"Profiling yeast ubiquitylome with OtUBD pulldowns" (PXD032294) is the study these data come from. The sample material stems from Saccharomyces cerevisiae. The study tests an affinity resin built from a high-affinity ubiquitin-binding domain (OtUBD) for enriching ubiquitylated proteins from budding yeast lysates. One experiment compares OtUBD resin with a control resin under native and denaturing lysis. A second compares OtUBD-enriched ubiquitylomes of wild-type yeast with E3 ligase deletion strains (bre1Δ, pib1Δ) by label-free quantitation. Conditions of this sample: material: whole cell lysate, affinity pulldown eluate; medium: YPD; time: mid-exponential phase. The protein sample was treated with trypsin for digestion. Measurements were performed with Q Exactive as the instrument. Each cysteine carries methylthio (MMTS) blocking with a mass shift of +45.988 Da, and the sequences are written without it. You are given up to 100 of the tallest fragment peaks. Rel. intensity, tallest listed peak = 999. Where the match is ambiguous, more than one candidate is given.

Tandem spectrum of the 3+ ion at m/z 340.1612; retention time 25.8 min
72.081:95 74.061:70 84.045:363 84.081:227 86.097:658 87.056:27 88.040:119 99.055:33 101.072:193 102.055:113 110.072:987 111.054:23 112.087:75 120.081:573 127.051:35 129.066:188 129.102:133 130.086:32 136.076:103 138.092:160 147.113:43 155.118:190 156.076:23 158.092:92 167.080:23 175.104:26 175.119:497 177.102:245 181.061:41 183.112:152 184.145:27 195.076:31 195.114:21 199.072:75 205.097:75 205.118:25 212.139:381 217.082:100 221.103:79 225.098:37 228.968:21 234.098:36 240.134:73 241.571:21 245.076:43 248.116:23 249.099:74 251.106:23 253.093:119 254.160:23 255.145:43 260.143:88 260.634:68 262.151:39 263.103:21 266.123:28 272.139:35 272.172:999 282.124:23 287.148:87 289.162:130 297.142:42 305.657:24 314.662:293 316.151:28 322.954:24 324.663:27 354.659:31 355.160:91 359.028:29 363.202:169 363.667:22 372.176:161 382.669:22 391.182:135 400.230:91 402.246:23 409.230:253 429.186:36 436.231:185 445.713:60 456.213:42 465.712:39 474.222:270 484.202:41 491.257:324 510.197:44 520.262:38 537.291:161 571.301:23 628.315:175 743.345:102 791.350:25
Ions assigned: y1 +R at 175.119, y2 +S at 262.151, y3 +T at 363.202, y4 +Q at 491.257, y5 +H at 628.315, y5^2 at 314.662, y6 +D at 743.345, y6^2 at 372.176, y7^2 +F at 445.713, y8^2 +G at 474.222, b2 +AG at 129.066, y1-17 at 158.092, y5-18^2 at 305.657, y8-17^2 at 465.712, b2-18 at 111.054, a2 at 101.072, imm(T) at 74.061, imm(Q-17) at 84.045, imm(D) at 88.040, imm(H) at 110.072, imm(R-17) at 112.087, imm(F) at 120.081
Top hit: AGFDHQTSR
Certainty: confident, 99%
Chemical formula: C42H63N15O15
Share of listed intensity explained: 42%
Protein's organism: Saccharomyces cerevisiae
Precursor neutral mass: 1017.462 Da